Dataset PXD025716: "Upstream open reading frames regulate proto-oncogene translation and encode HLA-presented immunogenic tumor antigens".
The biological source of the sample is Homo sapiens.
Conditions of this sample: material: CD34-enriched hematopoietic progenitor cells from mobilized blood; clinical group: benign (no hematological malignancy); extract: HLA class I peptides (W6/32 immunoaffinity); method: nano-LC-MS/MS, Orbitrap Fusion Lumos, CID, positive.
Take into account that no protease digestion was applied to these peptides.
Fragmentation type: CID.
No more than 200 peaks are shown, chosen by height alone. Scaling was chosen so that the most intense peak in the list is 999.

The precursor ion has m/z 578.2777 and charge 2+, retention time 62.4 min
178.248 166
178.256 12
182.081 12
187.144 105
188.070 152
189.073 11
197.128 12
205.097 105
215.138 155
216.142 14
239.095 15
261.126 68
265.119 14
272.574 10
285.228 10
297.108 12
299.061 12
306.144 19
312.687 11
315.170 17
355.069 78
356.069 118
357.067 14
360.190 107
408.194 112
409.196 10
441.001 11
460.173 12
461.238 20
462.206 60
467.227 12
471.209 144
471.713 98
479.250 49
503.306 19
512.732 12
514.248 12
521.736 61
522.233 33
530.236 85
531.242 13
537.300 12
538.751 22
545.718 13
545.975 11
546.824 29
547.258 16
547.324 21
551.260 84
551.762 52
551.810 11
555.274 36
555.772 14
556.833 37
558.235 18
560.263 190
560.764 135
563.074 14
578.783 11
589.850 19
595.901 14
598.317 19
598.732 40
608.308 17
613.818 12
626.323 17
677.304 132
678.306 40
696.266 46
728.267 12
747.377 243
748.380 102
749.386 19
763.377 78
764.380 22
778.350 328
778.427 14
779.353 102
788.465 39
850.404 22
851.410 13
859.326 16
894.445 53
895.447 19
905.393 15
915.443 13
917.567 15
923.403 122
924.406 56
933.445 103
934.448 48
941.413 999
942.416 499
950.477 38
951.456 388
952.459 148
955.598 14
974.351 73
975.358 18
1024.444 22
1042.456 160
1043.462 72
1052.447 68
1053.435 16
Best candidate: ITYTFHSTW
P(correct): 0.99
Calculated monoisotopic mass: 1154.5397 Da
Precursor error: +1.0 ppm
Intensity explained: 64%
Bond coverage: 8 of 8
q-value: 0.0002
Source protein: Dolichyl-diphosphooligosaccharide--protein glycosyltransferase subunit STT3A (STT3A, P46977)
Protein's organism: Homo sapiens
Measured neutral mass: 1154.541 Da
Fragment ions: 187.144 is a(2); 197.128 is b(2)-H2O; 205.097 is y(1); 215.138 is b(2); 216.142 is b(2) M+1; 265.119 is internal TY; 306.144 is y(2); 360.190 is b(3)-H2O; 461.238 is b(4)-H2O; 462.206 is y(7)-H2O 2+; 467.227 is b(8)-H2O 2+; 471.209 is y(7) 2+; 471.713 is y(7) 2+ M+1; 479.250 is b(4); 512.732 is y(8)-H2O 2+; 521.736 is y(8) 2+; 522.233 is y(8) 2+ M+1; 530.236 is y(4); 531.242 is y(4) M+1; 608.308 is b(5)-H2O; 626.323 is b(5); 677.304 is y(5); 678.306 is y(5) M+1; 763.377 is b(6); 764.380 is b(6) M+1; 778.350 is y(6); 779.353 is y(6) M+1; 850.404 is b(7); 851.410 is b(7) M+1; 923.403 is y(7)-H2O; 924.406 is y(7)-H2O M+1; 933.445 is b(8)-H2O; 934.448 is b(8)-H2O M+1; 941.413 is y(7); 942.416 is y(7) M+1; 951.456 is b(8); 952.459 is b(8) M+1; 1024.444 is y(8)-H2O; 1042.456 is y(8); 1043.462 is y(8) M+1
Likely also present: M(ox)LFPSRTTW, 2+, precursor 577.79. Ions: 261.126 is b(2); 408.194 is b(3); 747.377 is y(6); 748.380 is b(6); 894.445 is y(7); 950.477 is b(8)